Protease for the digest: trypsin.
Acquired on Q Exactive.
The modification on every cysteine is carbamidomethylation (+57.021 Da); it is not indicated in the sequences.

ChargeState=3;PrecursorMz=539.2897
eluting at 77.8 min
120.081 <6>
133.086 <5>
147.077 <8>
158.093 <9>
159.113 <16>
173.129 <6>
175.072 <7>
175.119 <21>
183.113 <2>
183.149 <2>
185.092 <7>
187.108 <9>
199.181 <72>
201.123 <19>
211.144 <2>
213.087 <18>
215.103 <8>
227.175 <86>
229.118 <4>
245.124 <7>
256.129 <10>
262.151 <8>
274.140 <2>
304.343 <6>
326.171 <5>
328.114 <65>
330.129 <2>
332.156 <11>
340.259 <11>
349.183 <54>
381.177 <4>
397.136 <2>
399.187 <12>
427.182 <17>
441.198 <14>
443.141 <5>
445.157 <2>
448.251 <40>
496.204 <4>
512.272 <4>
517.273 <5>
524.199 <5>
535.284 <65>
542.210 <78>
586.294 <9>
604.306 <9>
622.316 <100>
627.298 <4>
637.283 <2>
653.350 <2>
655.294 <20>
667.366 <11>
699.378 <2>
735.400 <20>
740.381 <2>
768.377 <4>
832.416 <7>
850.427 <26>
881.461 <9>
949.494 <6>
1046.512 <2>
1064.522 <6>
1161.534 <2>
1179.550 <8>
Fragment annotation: none made
Top hit: unassigned